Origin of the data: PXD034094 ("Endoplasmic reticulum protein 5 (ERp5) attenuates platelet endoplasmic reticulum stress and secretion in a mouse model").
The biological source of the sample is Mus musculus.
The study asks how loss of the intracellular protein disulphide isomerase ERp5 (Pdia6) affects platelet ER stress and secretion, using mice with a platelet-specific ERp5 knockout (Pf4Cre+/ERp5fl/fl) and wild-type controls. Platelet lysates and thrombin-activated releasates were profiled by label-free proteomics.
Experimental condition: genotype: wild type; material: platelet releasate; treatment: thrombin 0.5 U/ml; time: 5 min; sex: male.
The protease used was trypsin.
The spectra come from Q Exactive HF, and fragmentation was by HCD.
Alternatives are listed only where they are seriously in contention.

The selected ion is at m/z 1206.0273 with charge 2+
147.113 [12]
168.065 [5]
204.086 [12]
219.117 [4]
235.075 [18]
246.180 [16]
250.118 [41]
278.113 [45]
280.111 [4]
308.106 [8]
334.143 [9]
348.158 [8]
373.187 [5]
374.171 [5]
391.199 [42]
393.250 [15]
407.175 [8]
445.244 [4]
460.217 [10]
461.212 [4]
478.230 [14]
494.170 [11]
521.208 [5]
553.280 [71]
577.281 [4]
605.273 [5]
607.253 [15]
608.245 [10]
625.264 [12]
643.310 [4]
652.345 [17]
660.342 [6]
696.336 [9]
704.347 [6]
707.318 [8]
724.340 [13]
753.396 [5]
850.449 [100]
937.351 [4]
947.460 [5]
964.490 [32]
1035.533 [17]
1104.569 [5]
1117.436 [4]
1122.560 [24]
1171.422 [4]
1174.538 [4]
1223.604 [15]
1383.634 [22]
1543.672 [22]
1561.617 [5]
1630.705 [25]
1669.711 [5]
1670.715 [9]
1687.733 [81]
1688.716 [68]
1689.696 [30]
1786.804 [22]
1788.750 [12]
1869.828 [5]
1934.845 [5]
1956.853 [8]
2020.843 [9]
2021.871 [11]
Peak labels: 850.45 -> y7, 1687.73 -> y15, 553.28 -> y4, 278.11 -> b2, 391.20 -> b3, 250.12 -> a2, 964.49 -> y8, 1630.71 -> y14, 1122.56 -> y10, 1543.67 -> y13, 1383.63 -> y12, 1786.80 -> y16, 235.08 -> int SM[Oxidation], 1035.53 -> y9, 652.35 -> y5, 246.18 -> y2, 607.25 -> b5-H2O, 1223.60 -> y11, 393.25 -> y3, 478.23 -> b4, 724.34 -> b6, 147.11 -> y1, 625.26 -> b5, 460.22 -> b4-H2O, 608.25 -> b5-NH3, 696.34 -> a6, 334.14 -> int SM[Oxidation]V, 2020.84 -> y18, 1670.72 -> y15-NH3, 308.11 -> int C[Carbamidomethyl]F, 1956.85 -> y18-CH4SO, 407.18 -> int VC[Carbamidomethyl]F, 348.16 -> int LSM[Oxidation], 704.35 -> int PTVC[Carbamidomethyl]FV, 753.40 -> y6, 374.17 -> b3-NH3, 605.27 -> int PTVC[Carbamidomethyl]F, 1561.62 -> b14, 947.46 -> y8-NH3, 1669.71 -> y15-H2O, 1869.83 -> y17-CH4SO, 373.19 -> b3-H2O, 1171.42 -> b10-NH3, 280.11 -> int C[Carbamidomethyl]F-CO
Possible sequences:
#1 NYLSM[Oxidation]VGSC[Carbamidomethyl]C[Carbamidomethyl]TSANPTVC[Carbamidomethyl]FVK [0.99]
Modified residues: oxidation on M5, carbamidomethylation on C9, carbamidomethylation on C10 and carbamidomethylation on C18
Elemental formula: C100H159N27O34S4
Monoisotopic mass: 2410.0426 Da
Precursor mass error: -1.0 ppm
Cleavages seen: 19 of 20
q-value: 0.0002